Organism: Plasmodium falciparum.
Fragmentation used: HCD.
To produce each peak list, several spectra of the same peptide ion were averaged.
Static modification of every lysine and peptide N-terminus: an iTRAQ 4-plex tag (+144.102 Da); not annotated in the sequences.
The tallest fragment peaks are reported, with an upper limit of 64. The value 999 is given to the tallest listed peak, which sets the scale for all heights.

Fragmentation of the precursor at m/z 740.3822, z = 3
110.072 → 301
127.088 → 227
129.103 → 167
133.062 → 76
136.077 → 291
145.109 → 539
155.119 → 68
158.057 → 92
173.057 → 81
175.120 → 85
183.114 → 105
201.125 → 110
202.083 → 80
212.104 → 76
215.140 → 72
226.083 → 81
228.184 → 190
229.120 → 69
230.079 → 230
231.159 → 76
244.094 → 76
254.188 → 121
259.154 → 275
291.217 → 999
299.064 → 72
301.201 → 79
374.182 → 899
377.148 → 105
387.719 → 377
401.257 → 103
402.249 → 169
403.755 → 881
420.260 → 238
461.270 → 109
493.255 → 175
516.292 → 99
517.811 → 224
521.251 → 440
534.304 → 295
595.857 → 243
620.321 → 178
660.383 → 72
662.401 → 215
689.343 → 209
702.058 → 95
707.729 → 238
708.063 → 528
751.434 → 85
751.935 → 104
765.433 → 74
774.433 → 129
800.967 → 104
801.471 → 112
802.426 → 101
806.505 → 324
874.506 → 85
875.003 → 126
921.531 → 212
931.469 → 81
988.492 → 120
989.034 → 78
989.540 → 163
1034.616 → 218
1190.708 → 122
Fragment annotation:
| m/z | ion |
|---|---|
| 291.22 | y1 |
| 420.26 | y2 |
| 534.30 | y3 |
| 806.51 | y4 |
| 403.76 | y4++ |
| 921.53 | y5 |
| 461.27 | y5++ |
| 1034.62 | y6 |
| 517.81 | y6++ |
| 1190.71 | y8 |
| 595.86 | y8++ |
| 660.38 | y9++ |
| 259.15 | b1 |
| 374.18 | b2 |
| 521.25 | b3 |
| 620.32 | b4 |
| 402.25 | y2-H2O |
| 516.29 | y3-H2O |
| 751.43 | y11-H3PO4++ |
| 800.97 | y12-H3PO4++ |
| 874.51 | y13-H3PO4++ |
| 689.34 | b5-H3PO4 |
| 802.43 | b6-H3PO4 |
| 931.47 | b7-H3PO4 |
| 988.49 | b8-H3PO4 |
| 231.16 | a1 |
| 493.26 | a3 |
| 707.73 | p-H3PO4+++ |
| 201.13 | int LD-CO |
| 226.08 | int NE-H2O |
| 229.12 | int LD |
| 244.09 | int NE |
| 145.11 | whole tag |
| 708.06 | p-H3PO4+++ isotope |
| 751.94 | y11-H3PO4++ isotope |
| 801.47 | y12-H3PO4++ isotope |
| 875.00 | y13-H3PO4++ isotope |
Top hit: NDFVS[+79.9663]LEGVLDKNEK (0.99)
Modified residues: phosphorylation on S5 | Formula: C86[13C]9H156N22[15N]3O33P | Share of listed intensity explained: 71% | Order taken from the database: S5-L6, G8-V9